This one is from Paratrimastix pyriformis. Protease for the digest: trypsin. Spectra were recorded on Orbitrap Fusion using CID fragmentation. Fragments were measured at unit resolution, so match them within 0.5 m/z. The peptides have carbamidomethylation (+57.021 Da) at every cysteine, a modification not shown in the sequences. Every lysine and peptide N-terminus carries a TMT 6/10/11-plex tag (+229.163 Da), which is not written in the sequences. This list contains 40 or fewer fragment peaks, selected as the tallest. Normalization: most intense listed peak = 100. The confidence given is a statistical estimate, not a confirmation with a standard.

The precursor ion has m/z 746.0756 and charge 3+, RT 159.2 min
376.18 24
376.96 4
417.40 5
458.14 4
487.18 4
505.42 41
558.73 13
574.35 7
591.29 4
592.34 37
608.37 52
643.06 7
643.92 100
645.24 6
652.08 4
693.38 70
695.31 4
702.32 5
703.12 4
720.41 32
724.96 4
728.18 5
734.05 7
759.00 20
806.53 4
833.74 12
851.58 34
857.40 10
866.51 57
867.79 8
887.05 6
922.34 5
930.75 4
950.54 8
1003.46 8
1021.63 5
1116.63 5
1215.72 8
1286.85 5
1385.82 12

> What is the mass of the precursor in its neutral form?
2235.205 Da, found by subtracting 1.00728 from the m/z and multiplying the difference by 3.

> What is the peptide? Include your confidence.
NGTLLCDLVAVMQSEK
Confidence: confident

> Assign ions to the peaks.
376.18 is y1; 505.42 is y2; 592.34 is y3; 720.41 is y4; 851.58 is y5; 950.54 is y6; 1021.63 is y7; 1003.46 is b7; 1116.63 is b8; 558.73 is b8++; 1215.72 is b9; 608.37 is b9++; 1286.85 is b10; 643.92 is b10++; 1385.82 is b11; 693.38 is b11++; 759.00 is b12++; 866.51 is b14++; 574.35 is y3-H2O; 857.40 is b14-H2O++

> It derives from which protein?
Calponin-homology (CH) domain-containing protein (PAPYR_3192, A0ABQ8UUY8), residues 768 to 783.

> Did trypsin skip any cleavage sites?
No missed sites.